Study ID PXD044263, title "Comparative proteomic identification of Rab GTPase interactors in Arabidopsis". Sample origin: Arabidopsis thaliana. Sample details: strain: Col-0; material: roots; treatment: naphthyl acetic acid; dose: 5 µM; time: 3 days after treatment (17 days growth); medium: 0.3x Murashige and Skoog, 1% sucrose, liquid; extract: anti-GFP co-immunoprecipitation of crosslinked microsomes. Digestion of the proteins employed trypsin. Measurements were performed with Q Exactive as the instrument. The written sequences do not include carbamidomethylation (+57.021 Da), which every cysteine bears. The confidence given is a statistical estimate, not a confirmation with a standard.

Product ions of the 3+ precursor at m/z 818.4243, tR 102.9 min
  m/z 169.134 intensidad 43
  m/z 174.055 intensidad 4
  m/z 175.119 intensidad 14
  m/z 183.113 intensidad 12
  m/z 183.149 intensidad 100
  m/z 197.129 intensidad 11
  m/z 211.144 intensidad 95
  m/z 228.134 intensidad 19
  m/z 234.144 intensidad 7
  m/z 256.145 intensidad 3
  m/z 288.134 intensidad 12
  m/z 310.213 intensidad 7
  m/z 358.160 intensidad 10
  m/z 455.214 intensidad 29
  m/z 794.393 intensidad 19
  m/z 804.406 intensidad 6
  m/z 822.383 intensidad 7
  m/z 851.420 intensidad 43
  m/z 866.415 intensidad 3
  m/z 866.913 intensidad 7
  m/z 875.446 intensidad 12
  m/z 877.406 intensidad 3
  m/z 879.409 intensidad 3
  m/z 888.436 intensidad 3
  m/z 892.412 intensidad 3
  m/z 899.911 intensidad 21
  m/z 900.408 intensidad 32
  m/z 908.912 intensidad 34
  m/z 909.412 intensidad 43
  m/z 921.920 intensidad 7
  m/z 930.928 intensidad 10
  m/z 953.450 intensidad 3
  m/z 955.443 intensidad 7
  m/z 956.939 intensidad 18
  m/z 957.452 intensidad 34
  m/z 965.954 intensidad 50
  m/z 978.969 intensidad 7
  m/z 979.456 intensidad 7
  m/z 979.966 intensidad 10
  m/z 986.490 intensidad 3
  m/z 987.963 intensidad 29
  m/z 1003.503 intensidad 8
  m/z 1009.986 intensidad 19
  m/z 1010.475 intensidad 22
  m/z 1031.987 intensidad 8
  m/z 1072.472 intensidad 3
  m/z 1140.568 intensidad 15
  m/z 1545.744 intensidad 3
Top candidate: LNPIEDILYEIHQAAEELQSK, probability 90%
Monoisotopic mass: 2452.2486 Da
Mass error: +1.0 ppm
Bonds covered: 7 of 20
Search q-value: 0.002
Order not fixed by the main ion series: L1-N2, P3-L8, Y9-I11, A15-Q19, S20-K21
Peak labels:
228.134	b2+
234.144	y2+
804.406	y7+
875.446	y8+
1003.503	y9+
1140.568	y10+
1545.744	y13+